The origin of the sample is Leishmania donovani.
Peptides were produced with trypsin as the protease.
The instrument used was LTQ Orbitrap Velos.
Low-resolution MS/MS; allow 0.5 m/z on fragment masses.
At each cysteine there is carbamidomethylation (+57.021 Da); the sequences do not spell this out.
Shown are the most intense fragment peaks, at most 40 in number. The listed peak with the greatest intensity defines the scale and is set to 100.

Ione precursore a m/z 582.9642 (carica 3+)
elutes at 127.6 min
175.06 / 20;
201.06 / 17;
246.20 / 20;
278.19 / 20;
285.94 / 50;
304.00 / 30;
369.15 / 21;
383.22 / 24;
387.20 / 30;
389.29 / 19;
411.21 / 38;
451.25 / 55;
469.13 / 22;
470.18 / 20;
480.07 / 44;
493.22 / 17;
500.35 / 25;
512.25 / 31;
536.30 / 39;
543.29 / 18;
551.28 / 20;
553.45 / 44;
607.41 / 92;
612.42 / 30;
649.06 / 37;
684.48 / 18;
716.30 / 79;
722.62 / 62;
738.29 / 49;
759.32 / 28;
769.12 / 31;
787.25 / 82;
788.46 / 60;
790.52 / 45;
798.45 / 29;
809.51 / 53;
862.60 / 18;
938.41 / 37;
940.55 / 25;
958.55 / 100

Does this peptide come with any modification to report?
The answer is no.

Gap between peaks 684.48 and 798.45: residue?
The residue matching the gap of 113.97 is asparagine (N), residue mass 114.04.

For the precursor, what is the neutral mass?
Applying (m/z − 1.00728) × 3 yields 1745.871 Da.

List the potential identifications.
SSEFGVQTINLGMAHR
Confidence: near certain

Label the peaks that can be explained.
607.41: b6 | 787.25: y14^2 or b15^2 | 722.62: y13^2 | 451.25: b4 | 649.06: y12^2 | 304.00: b3 | 798.45: y7 | 383.22: y3 | 175.06: b2 or y1 | 684.48: y6

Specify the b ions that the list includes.
b3, b4 and b6.

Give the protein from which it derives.
oxoglutarate dehydrogenase (succinyl-transferring) (LdCL_360043300, A0A3S7XBB9), residues 304 to 319; the same sequence is also encoded elsewhere (other genes: 3).

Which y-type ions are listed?
y3, y6, y7, y12 and y13.

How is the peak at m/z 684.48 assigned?
That's y6 at m/z 684.48, in other words the last 6 residues (LGMAHR), charge 1+.